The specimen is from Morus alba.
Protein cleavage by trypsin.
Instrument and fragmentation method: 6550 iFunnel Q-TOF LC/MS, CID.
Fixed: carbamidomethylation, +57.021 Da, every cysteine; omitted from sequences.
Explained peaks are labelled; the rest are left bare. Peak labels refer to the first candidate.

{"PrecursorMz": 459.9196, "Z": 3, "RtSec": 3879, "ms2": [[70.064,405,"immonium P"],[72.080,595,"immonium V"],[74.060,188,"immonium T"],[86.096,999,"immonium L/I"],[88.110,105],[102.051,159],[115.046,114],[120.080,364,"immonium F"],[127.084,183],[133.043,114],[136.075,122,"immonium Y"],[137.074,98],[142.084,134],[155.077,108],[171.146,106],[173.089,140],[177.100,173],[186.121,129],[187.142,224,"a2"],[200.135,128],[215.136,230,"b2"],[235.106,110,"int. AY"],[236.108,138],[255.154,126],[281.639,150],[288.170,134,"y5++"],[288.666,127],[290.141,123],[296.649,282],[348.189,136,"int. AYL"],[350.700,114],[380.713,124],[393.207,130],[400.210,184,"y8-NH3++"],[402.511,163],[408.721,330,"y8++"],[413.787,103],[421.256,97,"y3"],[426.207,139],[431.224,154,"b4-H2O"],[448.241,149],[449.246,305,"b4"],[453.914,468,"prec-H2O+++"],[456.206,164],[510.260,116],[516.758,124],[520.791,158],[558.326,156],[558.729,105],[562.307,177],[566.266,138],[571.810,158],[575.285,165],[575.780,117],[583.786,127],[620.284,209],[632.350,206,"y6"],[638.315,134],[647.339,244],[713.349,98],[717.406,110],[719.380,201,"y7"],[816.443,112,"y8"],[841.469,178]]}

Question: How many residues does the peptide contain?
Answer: 13 residues long.

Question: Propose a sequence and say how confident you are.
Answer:
#1 ITAYLPSGGPFVR: fairly confident, 90%